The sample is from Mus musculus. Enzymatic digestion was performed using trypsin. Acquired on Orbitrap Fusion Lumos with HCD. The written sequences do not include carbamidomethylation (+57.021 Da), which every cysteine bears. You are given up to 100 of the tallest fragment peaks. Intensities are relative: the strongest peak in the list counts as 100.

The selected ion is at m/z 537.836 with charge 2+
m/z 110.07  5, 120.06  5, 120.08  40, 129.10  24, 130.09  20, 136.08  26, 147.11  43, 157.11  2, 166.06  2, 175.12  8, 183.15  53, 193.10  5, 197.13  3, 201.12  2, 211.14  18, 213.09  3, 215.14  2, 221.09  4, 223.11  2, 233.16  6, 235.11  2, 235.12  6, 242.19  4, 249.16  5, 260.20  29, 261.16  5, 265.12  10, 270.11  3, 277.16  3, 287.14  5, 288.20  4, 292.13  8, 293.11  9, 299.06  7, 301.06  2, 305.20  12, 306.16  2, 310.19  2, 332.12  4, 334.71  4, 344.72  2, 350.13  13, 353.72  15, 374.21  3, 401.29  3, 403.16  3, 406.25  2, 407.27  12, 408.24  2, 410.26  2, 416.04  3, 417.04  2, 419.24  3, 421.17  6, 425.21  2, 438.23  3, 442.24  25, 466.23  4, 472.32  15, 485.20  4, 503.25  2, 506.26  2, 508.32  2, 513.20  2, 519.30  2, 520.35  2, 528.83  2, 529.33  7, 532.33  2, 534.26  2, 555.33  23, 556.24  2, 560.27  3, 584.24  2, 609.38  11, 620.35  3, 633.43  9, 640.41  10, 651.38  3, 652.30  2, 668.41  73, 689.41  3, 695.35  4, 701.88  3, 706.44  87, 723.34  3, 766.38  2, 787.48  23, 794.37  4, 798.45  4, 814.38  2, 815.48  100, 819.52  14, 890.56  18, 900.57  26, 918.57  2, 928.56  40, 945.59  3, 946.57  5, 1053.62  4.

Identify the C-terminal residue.
Lysine [K].

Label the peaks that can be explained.
147.11 (y1), 260.20 (y2), 407.27 (y3), 520.35 (y4), 633.43 (y5), 918.57 (y8), 442.24 (b4), 555.33 (b5), 668.41 (b6), 334.71 (b6^2), 815.48 (b7), 408.24 (b7^2), 928.56 (b8), 129.10 (y1-H2O), 130.09 (y1-NH3), 242.19 (y2-H2O), 310.19 (b3-NH3), 425.21 (b4-NH3), 651.38 (b6-NH3), 798.45 (b7-NH3), 640.41 (a6), 787.48 (a7), 900.57 (a8), 528.83 (parent-H2O^2), 529.33 (parent-NH3^2), 233.16 (LF-CO internal), 261.16 (LF internal), 120.08 (Imm-F)

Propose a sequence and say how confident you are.
RGLDLLFLK - confident

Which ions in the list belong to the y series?
y1, y2, y3, y4, y5 and y8.

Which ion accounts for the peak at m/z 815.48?
What appears at m/z 815.48 is b7, namely the first 7 residues (RGLDLLF), charge 1+.

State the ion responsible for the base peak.
m/z 815.48 = b7; the first 7 residues (RGLDLLF), charge 1+.

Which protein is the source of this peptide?
MLV-related proviral Env polyprotein (P10404), residues 513 to 521; the same sequence is also encoded elsewhere (other genes: 17).